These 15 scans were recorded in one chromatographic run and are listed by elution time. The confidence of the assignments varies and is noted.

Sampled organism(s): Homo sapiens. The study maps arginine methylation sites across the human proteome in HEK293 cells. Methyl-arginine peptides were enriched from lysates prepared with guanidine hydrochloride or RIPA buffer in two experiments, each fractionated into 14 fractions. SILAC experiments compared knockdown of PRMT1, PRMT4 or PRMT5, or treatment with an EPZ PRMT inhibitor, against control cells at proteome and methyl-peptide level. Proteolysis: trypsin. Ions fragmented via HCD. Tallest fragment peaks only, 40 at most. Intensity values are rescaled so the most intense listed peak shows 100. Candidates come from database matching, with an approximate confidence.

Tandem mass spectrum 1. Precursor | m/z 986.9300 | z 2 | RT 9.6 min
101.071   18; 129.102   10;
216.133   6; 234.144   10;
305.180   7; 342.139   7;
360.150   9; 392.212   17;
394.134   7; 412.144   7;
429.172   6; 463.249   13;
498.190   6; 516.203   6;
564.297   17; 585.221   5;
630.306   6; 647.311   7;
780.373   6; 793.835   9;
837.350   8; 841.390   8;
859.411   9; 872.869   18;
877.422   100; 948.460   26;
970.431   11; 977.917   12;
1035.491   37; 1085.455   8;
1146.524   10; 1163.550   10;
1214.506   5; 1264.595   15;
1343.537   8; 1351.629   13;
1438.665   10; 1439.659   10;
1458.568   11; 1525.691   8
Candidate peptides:
  SSQGSSSSTQSAPSETASASK with an M+1 precursor, probability 90%
Theoretical neutral mass: 1970.8665 Da
Protein match: MYND-type zinc finger-containing chromatin reader ZMYND8 (ZMYND8, Q9ULU4)
Position in protein: 1085-1105
Ions assigned:
- y9, 877.422
- y11, 1035.491
- y10, 948.460
- Imm-Q, 101.071
- y6, 564.297
- y4, 392.212
- y13, 1264.595
- y5, 463.249
- y14, 1351.629
- parent-NH3²⁺, 977.917
- y1-H2O, 129.102
- y12, 1163.550
- y15+i, 1439.659
- y12-NH3, 1146.524
- y15, 1438.665
- y2, 234.144
- y9-H2O, 859.411
- b4, 360.150
- y16, 1525.691
- y3, 305.180
- b4-H2O, 342.139
- b5-H2O, 429.172
- b6-H2O, 516.203
- y8, 780.373
- y2-H2O, 216.133

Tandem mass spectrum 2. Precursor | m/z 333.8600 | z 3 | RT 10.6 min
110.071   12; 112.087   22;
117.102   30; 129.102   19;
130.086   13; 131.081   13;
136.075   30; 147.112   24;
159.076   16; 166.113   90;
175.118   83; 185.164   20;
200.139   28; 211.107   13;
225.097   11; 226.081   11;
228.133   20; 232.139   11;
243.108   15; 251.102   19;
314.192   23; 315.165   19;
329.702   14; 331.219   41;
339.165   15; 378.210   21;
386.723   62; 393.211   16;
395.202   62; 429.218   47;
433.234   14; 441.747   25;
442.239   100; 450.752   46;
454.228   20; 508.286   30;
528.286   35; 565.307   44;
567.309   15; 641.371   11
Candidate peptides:
  VQNLVDRR, probability 99%
Theoretical neutral mass: 998.5621 Da
Ions assigned:
- y7-NH3²⁺, 442.239
- y2²⁺, 166.113
- y1, 175.118
- y6²⁺, 386.723
- y3-NH3, 429.218
- y7²⁺, 450.752
- y2, 331.219
- y4-NH3, 528.286
- a2, 200.139
- y7-H2O²⁺, 441.747
- y2-NH3, 314.192
- Imm-R-NH3, 112.087
- y6-NH3²⁺, 378.210
- b2, 228.133
- internal QN, 243.108
- y5²⁺, 329.702
- b2-NH3, 211.107
- y5-NH3, 641.371

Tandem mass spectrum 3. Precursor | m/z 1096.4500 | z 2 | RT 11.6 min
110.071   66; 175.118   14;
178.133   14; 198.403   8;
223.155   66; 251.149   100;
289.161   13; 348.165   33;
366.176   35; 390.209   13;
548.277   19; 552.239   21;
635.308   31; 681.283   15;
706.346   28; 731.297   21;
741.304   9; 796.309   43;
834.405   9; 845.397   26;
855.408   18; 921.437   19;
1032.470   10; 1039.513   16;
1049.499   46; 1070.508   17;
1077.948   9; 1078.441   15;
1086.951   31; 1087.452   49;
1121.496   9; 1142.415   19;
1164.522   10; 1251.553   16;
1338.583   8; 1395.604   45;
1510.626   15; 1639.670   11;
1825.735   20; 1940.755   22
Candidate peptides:
  HLDGEEDGSSDQSQASGTTGGR with an M+1 precursor, probability 90%
Theoretical neutral mass: 2189.9057 Da
Protein match: Melanoma-associated antigen D2 (MAGED2, Q9UNF1)
Position in protein: 182-203
Ions assigned:
- b2, 251.149
- a2, 223.155
- Imm-H, 110.071
- parent-NH3²⁺, 1087.452
- y11, 1049.499
- y15, 1395.604
- b7, 796.309
- b3, 366.176
- b3-H2O, 348.165
- y7, 635.308
- parent-H2O²⁺, 1086.951
- y8, 706.346
- y20, 1940.755
- b5, 552.239
- y19, 1825.735
- b11, 1142.415
- y10, 921.437
- y6, 548.277
- y13, 1251.553
- y16, 1510.626
- b6, 681.283
- y1, 175.118
- y4, 390.209
- y3, 289.161
- y17, 1639.670
- y11-NH3, 1032.470
- y12, 1164.522
- y9, 834.405
- y14, 1338.583

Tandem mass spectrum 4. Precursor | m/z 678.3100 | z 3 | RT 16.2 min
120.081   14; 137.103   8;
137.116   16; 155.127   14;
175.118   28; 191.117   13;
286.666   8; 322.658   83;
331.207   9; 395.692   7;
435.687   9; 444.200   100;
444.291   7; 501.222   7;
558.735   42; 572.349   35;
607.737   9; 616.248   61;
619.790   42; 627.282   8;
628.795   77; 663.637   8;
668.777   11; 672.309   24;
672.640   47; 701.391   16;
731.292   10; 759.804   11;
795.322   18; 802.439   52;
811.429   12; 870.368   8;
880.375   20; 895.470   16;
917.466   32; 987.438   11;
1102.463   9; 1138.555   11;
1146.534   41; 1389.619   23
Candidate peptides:
  RSREDAGDNDDTEGAIGVR, probability 99%
Theoretical neutral mass: 2031.9206 Da
Protein match: Probable ATP-dependent RNA helicase DDX47 (DDX47, Q9H0S4)
Position in protein: 423-441
Ions assigned:
- b8²⁺, 444.200
- b5²⁺, 322.658
- b11²⁺, 616.248
- y8, 802.439
- parent-NH3³⁺, 672.640
- b10²⁺, 558.735
- y11, 1146.534
- y6, 572.349
- y9, 917.466
- y1, 175.118
- parent-H2O³⁺, 672.309
- y14, 1389.619
- b17²⁺, 880.375
- b15²⁺, 795.322
- y7, 701.391
- b14²⁺, 759.804
- b13²⁺, 731.292
- b11-NH3²⁺, 607.737
- b8-NH3²⁺, 435.687
- y3, 331.207
- b8-NH3, 870.368
- b5-NH3, 627.282
- y4, 444.291
- b9²⁺, 501.222

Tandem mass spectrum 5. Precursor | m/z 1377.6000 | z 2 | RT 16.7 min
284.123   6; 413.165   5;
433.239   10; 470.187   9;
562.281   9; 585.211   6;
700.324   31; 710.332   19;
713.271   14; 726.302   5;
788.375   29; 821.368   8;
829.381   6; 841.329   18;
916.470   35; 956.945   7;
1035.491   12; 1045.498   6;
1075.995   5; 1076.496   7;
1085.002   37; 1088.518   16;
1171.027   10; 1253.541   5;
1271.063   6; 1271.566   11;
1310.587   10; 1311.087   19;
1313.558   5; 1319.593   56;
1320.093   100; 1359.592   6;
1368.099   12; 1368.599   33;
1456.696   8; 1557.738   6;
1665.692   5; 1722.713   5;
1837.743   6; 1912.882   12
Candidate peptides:
  DPAEGDGAQPEETPRDGDKPEETQGK with an M+1 precursor, probability 90%
Theoretical neutral mass: 2752.2060 Da
Protein match: Neutral alpha-glucosidase AB (GANAB, Q14697)
Position in protein: 192-217
Ions assigned:
- y25²⁺+i, 1320.093
- y25²⁺, 1319.593
- y20²⁺, 1085.002
- y8, 916.470
- parent-NH3²⁺, 1368.599
- y7, 788.375
- y25-NH3²⁺, 1311.087
- b9, 841.329
- y10, 1088.518
- b8, 713.271
- y17, 1912.882
- parent-H2O²⁺, 1368.099
- y24²⁺+i, 1271.566
- y22²⁺, 1171.027
- y4, 433.239
- y25-H2O²⁺, 1310.587
- y5, 562.281
- b5, 470.187
- y13, 1456.696
- y20-NH3²⁺, 1076.496
- y17²⁺, 956.945
- b18, 1837.743
- y24²⁺, 1271.063
- b6, 585.211
- y14, 1557.738
- b3, 284.123
- b16, 1665.692
- b4, 413.165
- b17, 1722.713
- y20-H2O²⁺, 1075.995

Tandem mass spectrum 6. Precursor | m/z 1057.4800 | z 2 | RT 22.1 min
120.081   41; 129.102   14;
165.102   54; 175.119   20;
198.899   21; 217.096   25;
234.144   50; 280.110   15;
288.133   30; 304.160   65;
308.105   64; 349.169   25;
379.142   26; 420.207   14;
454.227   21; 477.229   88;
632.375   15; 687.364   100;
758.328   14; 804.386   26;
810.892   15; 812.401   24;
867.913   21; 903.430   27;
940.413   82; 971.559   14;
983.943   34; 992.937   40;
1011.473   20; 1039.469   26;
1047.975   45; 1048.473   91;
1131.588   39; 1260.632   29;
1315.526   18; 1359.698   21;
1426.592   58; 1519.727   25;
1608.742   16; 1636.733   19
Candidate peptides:
  FC(+57.02)ANTC(+57.02)VEC(+57.02)RKPIGADSK with an M+1 precursor, probability 90%
Theoretical neutral mass: 2111.9551 Da
Protein match: Four and a half LIM domains protein 1 (FHL1, Q13642)
Position in protein: 35-52
Ions assigned:
- y7, 687.364
- parent-NH3²⁺, 1048.473
- y5, 477.229
- b16²⁺, 940.413
- b2, 308.105
- b11, 1426.592
- y2, 234.144
- parent-H2O²⁺, 1047.975
- Imm-F, 120.081
- y10, 1131.588
- y11, 1260.632
- y16²⁺, 903.430
- b3, 379.142
- y3, 349.169
- y13, 1519.727
- y15²⁺, 867.913
- y12, 1359.698
- internal PIGAD, 454.227
- b13, 1636.733
- a13, 1608.742
- a2, 280.110
- y14²⁺, 810.892
- y1-H2O, 129.102
- y9, 971.559
- y4, 420.207

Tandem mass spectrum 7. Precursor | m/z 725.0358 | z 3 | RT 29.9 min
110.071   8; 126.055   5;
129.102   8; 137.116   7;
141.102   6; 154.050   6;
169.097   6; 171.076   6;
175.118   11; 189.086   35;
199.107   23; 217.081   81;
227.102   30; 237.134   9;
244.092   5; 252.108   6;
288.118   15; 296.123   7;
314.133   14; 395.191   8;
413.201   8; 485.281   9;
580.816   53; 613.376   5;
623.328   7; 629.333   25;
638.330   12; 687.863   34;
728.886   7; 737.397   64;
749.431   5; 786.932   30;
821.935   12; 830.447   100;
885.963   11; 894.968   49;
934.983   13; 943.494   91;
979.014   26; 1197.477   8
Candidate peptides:
  SEAPESVVVDYNNRKPVNR, probability 99%
Theoretical neutral mass: 2172.0923 Da
Protein match: Zinc finger and BTB domain-containing protein 10 (ZBTB10, Q96DT7)
Position in protein: 469-487
Ions assigned:
- y14²⁺, 830.447
- y16²⁺, 943.494
- b2, 217.081
- y12²⁺, 737.397
- y9²⁺, 580.816
- y15²⁺, 894.968
- a2, 189.086
- y11²⁺, 687.863
- internal PE, 227.102
- y13²⁺, 786.932
- y17²⁺, 979.014
- y16³⁺, 629.333
- internal PE-CO, 199.107
- b3, 288.118
- internal PES, 314.133
- y16-NH3²⁺, 934.983
- y10²⁺, 638.330
- y14-NH3²⁺, 821.935
- y1, 175.118
- y15-H2O²⁺, 885.963
- y4, 485.281
- internal PESV, 413.201
- y12-NH3²⁺, 728.886
- internal PES-H2O, 296.123
- internal AP, 169.097
- internal AP-CO, 141.102
- y5, 613.376

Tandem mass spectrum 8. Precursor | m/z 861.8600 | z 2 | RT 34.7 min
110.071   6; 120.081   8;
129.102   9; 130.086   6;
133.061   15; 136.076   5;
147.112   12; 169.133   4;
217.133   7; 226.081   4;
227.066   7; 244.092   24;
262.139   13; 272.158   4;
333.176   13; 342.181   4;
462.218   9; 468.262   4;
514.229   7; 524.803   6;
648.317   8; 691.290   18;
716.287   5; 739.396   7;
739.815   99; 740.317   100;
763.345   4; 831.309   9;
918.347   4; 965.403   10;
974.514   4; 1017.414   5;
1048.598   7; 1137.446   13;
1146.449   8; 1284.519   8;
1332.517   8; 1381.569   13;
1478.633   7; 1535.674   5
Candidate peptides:
  DQPPFGDSDDSVEADK with an M+1 precursor, probability 90%
Theoretical neutral mass: 1720.7064 Da
Protein match: Mediator of DNA damage checkpoint protein 1 (MDC1, Q14676)
Position in protein: 488-503
Ions assigned:
- y14²⁺+i, 740.317
- y14²⁺, 739.815
- b2, 244.092
- y13²⁺, 691.290
- y2, 262.139
- y13, 1381.569
- y11, 1137.446
- y3, 333.176
- y1, 147.112
- y9, 965.403
- y4, 462.218
- y1-H2O, 129.102
- y12, 1284.519
- y6, 648.317
- Imm-F, 120.081
- internal PPFGD, 514.229
- b2-NH3, 227.066
- y14, 1478.633
- y1-NH3, 130.086
- internal PPF, 342.181
- y7, 763.345
- b2-H2O, 226.081

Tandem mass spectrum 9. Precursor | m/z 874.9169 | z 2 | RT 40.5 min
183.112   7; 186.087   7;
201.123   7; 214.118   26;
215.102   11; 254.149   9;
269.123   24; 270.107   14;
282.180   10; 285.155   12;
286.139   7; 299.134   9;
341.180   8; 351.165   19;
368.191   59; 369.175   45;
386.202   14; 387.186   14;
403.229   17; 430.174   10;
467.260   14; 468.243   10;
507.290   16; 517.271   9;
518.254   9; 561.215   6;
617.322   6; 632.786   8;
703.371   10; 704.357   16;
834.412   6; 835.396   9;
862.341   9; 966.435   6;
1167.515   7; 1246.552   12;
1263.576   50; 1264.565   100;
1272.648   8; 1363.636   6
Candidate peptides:
  VNATVPSNMMSVN(+0.98)GQAK, probability 99%
Theoretical neutral mass: 1747.8233 Da
Protein match: Golgi resident protein GCP60 (ACBD3, Q9H3P7)
Position in protein: 323-339
Ions assigned:
- y12, 1264.565
- b4-H2O, 368.191
- b4-NH3, 369.175
- b2, 214.118
- y4, 403.229
- y7, 704.357
- b5-H2O, 467.260
- b4, 386.202
- b3, 285.155
- y12-H2O, 1246.552
- internal VN(+0.98), 215.102
- b5-NH3, 468.243
- internal PSNM, 430.174
- y5, 518.254
- y8, 835.396
- internal PSN, 299.134
- y12²⁺, 632.786
- y11, 1167.515
- internal NA, 186.087
- y2-NH3, 201.123
- internal PSNMM, 561.215
- y6, 617.322
- y13, 1363.636
- y9, 966.435

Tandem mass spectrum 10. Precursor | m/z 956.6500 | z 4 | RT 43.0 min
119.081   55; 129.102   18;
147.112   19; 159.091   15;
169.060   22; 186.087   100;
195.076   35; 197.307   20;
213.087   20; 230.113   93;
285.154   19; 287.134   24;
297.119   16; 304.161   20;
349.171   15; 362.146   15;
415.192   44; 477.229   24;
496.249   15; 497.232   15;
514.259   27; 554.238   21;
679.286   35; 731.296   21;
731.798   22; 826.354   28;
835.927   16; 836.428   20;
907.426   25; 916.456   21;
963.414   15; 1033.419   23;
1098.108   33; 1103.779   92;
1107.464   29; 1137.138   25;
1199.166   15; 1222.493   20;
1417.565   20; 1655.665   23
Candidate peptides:
  TQGQVPDSLTDDREEEENWDQQDGSHFSDQSDK with an M+1 precursor, probability 75%
  TQGQVPDSLTDDREEEEN(+0.98)WDQQDGSHFSDQSDK, probability 5%
Protein match: Histone-lysine N-methyltransferase SETD2 (SETD2, Q9BYW2)
Position in protein: 1323-1355
Ions assigned, taking the likeliest candidate:
- internal QG, 186.087
- b2, 230.113
- y28³⁺, 1103.779
- b4, 415.192
- y6, 679.286
- y10, 1107.464
- y7, 826.354
- b5, 514.259
- b3, 287.134
- y4, 477.229
- y9-NH3, 1033.419
- y13-NH3²⁺+i, 731.798
- y13-NH3²⁺, 731.296
- y10²⁺, 554.238
- y11, 1222.493
- b2-NH3, 213.087
- internal GQV, 285.154
- y1, 147.112
- y1-H2O, 129.102
- b5-H2O, 496.249
- y8, 963.414
- Imm-W, 159.091
- b5-NH3, 497.232
- y3, 349.171

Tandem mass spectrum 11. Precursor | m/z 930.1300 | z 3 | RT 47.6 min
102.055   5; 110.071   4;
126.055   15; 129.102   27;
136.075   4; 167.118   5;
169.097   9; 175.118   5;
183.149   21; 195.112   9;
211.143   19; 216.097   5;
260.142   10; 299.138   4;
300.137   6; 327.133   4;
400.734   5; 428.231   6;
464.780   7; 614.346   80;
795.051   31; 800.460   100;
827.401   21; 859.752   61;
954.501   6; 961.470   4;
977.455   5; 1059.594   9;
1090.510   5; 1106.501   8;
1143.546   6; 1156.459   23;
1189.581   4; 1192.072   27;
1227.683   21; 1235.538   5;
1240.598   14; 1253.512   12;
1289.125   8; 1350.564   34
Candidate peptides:
  PLPPPPTQTEEEEDPAMKPQSVLTR with an M+1 precursor, probability 90%
Theoretical neutral mass: 2786.3797 Da
Protein match: Tight junction protein 1 (TJP1, Q07157)
Position in protein: 1243-1267
Ions assigned:
- y7, 800.460
- y11²⁺, 614.346
- y23³⁺, 859.752
- y21²⁺, 1192.072
- y22³⁺, 827.401
- a2, 183.149
- y11, 1227.683
- b2, 211.143
- y22²⁺, 1240.598
- internal MK, 260.142
- internal PA, 169.097
- y9, 1059.594
- internal PP, 195.112
- y23²⁺, 1289.125
- y8²⁺, 464.780
- y20²⁺, 1143.546
- internal PAM, 300.137
- internal PAMK, 428.231
- y1, 175.118
- Imm-E, 102.055
- internal PP-CO, 167.118
- y7²⁺, 400.734
- internal QS, 216.097

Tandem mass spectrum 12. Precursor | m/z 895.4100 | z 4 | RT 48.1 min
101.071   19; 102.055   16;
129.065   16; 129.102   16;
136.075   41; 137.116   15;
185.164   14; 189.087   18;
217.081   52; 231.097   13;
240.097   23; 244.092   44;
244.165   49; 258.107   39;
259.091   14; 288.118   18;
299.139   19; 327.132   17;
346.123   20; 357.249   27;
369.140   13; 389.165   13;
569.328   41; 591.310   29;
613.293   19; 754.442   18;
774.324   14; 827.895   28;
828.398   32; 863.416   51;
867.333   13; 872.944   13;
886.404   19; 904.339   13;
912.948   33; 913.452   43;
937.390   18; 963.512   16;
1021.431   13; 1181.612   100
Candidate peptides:
  SEATQEQYTESEEQLVASEEQPSQDGKPDLPK with an M+1 precursor, probability 90%
Theoretical neutral mass: 3576.6227 Da
Protein match: Histone acetyltransferase KAT6A (KAT6A, Q92794)
Position in protein: 906-937
Ions assigned:
- y11, 1181.612
- b2, 217.081
- y16²⁺, 863.416
- y2, 244.165
- internal QD, 244.092
- y17²⁺+i, 913.452
- y5, 569.328
- Imm-Y, 136.075
- internal QE, 258.107
- y17²⁺, 912.948
- y15²⁺+i, 828.398
- y11²⁺, 591.310
- y15²⁺, 827.895
- y3, 357.249
- internal QE-H2O, 240.097
- internal ESE, 346.123
- internal PSQDGK, 613.293
- Imm-Q, 101.071
- b8, 937.390
- b3, 288.118
- a2, 189.087
- y7, 754.442
- Imm-E, 102.055
- y1-H2O, 129.102
- internal EE, 259.091
- b7, 774.324
- internal TE, 231.097
- b4, 389.165

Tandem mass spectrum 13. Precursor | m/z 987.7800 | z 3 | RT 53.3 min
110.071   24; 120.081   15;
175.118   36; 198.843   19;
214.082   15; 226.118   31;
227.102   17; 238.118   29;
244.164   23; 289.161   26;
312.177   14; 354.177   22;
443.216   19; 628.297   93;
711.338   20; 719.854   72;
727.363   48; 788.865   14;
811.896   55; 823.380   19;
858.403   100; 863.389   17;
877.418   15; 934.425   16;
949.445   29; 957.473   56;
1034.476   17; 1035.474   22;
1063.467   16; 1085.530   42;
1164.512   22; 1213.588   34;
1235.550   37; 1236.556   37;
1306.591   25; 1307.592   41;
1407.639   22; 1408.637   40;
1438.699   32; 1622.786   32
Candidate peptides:
  SGSSGPETFNVGSMPSPQQQVMVGQMHR with an M+1 precursor, probability 70%
  SGSSGPETFN(+0.98)VGSMPSPQQQVMVGQMHR, probability 20%
Protein match: Talin-2 (TLN2, Q9Y4G6)
Position in protein: 458-485
Ions assigned, taking the likeliest candidate:
- y7, 858.403
- y5, 628.297
- y12²⁺, 719.854
- y8, 957.473
- y14²⁺, 811.896
- y6, 727.363
- y9, 1085.530
- y26²⁺, 1408.637
- y1, 175.118
- y10, 1213.588
- y12, 1438.699
- y14, 1622.786
- internal PQ, 226.118
- y17²⁺, 949.445
- Imm-H, 110.071
- a11, 1035.474
- internal PQQ, 354.177
- y12-NH3²⁺, 711.338
- y3, 443.216
- internal PE, 227.102
- b11, 1063.467
- Imm-F, 120.081
- b3-H2O, 214.082
- y15²⁺, 877.418
- y2, 312.177

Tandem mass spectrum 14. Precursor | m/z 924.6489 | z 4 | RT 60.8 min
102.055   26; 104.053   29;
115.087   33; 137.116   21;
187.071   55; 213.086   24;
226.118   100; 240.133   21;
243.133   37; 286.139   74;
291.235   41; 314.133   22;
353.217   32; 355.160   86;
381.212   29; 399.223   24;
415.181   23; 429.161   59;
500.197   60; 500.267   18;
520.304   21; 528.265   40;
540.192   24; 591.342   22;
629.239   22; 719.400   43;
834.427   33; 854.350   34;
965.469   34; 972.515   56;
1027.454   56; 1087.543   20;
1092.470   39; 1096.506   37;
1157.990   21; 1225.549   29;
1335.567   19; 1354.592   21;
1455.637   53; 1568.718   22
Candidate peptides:
  EGVIEPDTDAPQEMGDENAEITEEMM(+15.99)DQANDKK, probability 50%
  EGVIEPDTDAPQEMGDENAEITEEM(+15.99)MDQANDKK, probability 40%
Protein match: Hsc70-interacting protein (ST13, P50502)
Position in protein: 86-118
Ions assigned, taking the likeliest candidate:
- internal PQE, 355.160
- b3, 286.139
- internal PDTDA, 500.197
- internal PDTD, 429.161
- b10, 1027.454
- b2, 187.071
- b5, 528.265
- b4-H2O, 381.212
- Imm-M, 104.053
- a1, 102.055
- b4, 399.223
- internal PDT, 314.133
- a5, 500.267

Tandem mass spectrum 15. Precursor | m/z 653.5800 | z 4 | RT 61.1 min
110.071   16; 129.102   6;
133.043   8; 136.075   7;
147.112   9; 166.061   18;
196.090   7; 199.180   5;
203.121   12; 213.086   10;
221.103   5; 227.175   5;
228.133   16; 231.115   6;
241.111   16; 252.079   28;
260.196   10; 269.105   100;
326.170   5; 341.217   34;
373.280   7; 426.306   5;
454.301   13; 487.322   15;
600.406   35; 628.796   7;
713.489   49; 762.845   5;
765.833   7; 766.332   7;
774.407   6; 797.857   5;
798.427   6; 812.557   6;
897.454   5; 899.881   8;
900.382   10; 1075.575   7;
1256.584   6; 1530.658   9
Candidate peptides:
  MHPDLSPHLHTEEC(+57.02)N(+0.98)VLINLLK, probability 55%
  MHPDLSPHLHTEEC(+57.02)NVLINLLK with an M+1 precursor, probability 35%
Protein match: COX assembly mitochondrial protein 2 homolog (CMC2, Q9NRP2)
Position in protein: 1-22
Ions assigned, taking the likeliest candidate:
- b2, 269.105
- y6, 713.489
- y5, 600.406
- internal LIN, 341.217
- a2, 241.111
- internal IN, 228.133
- Imm-H, 110.071
- y4, 487.322
- internal LINL, 454.301
- y2, 260.196
- b15²⁺, 900.382
- internal PD, 213.086
- y1, 147.112
- Imm-C(cam), 133.043
- y3, 373.280
- y7, 812.557
- y1-H2O, 129.102
- internal LI-CO, 199.180
- internal LI, 227.175
- b13²⁺, 762.845
- internal PDL, 326.170